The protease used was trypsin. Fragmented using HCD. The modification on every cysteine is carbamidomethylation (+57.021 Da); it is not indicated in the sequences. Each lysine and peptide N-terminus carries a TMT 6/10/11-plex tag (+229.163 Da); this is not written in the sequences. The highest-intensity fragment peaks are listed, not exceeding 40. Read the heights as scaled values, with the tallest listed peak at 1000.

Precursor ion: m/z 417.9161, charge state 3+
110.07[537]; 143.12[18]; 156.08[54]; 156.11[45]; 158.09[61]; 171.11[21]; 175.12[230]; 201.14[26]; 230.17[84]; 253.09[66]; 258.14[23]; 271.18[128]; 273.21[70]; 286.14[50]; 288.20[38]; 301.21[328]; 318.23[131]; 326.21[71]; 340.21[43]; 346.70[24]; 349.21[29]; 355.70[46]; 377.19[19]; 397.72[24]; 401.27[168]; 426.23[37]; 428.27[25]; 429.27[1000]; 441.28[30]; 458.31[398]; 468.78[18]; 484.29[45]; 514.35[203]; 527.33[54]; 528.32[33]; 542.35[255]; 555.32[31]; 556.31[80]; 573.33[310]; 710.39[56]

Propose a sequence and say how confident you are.
AQIHN[+0.9840]GILR (0.99)

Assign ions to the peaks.
110.07 -> immonium H | 143.12 -> internal GI-CO | 158.09 -> y1-NH3 | 171.11 -> internal GI | 175.12 -> y1 | 230.17 -> intact tag | 253.09 -> internal HN[+0.9840] | 271.18 -> y2-NH3 | 273.21 -> a1 | 286.14 -> internal N[+0.9840]GI | 288.20 -> y2 | 301.21 -> b1 | 340.21 -> b4++ | 355.70 -> y6++ | 397.72 -> b5++ | 401.27 -> a2 | 426.23 -> b6++ | 429.27 -> b2 | 441.28 -> y4-NH3 | 458.31 -> y4 | 514.35 -> a3 | 542.35 -> b3 | 556.31 -> y5-NH3 | 573.33 -> y5 | 710.39 -> y6

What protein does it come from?
Basement membrane-specific heparan sulfate proteoglycan core protein (Hspg2, Q05793, Mus musculus), residues 1910 to 1918.

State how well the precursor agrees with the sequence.
From the calculated m/z, 417.9172, an error of -2.7 ppm follows.